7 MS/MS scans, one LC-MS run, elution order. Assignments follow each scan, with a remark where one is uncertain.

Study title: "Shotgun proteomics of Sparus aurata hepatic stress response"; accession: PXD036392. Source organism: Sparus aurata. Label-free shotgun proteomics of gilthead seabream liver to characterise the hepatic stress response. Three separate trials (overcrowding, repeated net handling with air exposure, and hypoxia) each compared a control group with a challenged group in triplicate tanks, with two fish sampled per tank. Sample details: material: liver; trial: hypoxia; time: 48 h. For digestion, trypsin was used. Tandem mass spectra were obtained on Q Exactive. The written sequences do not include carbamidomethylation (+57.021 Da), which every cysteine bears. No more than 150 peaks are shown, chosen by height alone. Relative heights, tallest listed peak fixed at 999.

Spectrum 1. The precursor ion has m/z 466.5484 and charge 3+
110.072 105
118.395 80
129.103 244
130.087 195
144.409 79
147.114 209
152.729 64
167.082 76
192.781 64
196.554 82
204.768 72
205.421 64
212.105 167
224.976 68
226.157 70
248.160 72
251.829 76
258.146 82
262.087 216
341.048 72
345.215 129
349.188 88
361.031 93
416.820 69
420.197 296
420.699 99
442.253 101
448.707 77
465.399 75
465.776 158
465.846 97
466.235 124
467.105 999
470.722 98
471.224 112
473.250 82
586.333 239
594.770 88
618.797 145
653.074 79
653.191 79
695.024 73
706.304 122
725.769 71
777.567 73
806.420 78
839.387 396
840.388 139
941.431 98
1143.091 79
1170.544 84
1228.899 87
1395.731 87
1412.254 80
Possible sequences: not identified

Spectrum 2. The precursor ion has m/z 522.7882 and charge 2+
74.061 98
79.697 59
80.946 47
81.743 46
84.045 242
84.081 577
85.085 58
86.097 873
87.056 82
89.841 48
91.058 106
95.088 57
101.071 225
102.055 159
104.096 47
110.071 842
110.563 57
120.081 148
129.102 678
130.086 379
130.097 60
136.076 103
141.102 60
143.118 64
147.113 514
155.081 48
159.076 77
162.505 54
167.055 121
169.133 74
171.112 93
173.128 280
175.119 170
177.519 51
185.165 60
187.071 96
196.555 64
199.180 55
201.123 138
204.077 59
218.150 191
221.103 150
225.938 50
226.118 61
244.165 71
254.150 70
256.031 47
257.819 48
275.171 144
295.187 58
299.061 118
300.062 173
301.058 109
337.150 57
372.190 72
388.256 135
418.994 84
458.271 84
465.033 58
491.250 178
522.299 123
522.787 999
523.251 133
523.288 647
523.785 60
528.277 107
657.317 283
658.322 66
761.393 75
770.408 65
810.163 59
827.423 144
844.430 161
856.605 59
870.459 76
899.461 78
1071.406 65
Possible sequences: no peptide assigned

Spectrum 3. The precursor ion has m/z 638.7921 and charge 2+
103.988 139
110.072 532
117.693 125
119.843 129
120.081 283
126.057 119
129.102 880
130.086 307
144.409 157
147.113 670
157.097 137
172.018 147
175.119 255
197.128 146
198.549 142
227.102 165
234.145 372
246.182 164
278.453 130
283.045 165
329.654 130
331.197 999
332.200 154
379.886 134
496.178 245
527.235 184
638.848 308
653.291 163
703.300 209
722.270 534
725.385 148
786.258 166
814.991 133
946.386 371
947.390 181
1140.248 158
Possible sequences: unidentified

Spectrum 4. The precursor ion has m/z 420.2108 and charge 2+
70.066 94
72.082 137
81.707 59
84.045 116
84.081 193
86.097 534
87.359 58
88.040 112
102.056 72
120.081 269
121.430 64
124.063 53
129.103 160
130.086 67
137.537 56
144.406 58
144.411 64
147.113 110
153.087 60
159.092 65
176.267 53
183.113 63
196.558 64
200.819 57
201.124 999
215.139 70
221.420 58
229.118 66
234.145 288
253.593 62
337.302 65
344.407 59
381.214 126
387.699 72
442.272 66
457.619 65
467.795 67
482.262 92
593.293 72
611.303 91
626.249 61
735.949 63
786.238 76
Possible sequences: {"DLETFSK": 0.90}
Molecular formula: C37H58N8O14; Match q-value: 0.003; Organism: Sparus aurata
Fragment matches: [(84.05, "imm. E-H2O"), (84.08, "imm. K-NH3"), (86.10, "imm. L/I"), (88.04, "a1"), (102.06, "imm. E"), (120.08, "imm. F"), (129.10, "y1-H2O"), (130.09, "y1-NH3"), (147.11, "y1"), (201.12, "a2"), (229.12, "b2"), (234.15, "y2"), (381.21, "y3"), (482.26, "y4"), (593.29, "y5-H2O"), (611.30, "y5")]

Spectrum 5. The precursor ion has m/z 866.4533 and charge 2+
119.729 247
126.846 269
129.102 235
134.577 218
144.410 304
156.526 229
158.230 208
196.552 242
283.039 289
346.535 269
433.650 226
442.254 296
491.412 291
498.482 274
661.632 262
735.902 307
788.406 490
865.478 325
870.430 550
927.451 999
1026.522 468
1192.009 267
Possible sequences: {"KVIDTTFYNDIKM[+15.9949]K": 0.60}
Fragment matches: [(129.10, "y1-H2O"), (788.41, "b7-NH3"), (927.45, "y7")]

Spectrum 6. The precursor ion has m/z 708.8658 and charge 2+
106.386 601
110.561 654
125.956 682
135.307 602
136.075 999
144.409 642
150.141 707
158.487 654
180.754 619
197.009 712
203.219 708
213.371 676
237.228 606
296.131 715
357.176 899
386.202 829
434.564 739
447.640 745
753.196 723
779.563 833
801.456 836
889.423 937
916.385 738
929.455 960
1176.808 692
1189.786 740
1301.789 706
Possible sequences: {"QDLQMVQASIQR": 0.40}
Fragment matches: [(357.18, "b3"), (801.46, "y7")]

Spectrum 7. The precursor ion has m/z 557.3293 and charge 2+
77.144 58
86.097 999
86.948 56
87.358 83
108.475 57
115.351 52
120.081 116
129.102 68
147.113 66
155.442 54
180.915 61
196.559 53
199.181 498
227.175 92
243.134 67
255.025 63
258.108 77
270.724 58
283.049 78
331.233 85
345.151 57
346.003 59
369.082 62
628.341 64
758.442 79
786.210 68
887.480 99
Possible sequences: {"LLEGLQELAK": 0.70}
Fragment matches: [(86.10, "imm. L/I"), (129.10, "y1-H2O"), (147.11, "y1"), (199.18, "a2"), (227.18, "b2"), (243.13, "internal LE"), (258.11, "internal QE"), (331.23, "y3"), (758.44, "y7"), (887.48, "y8")]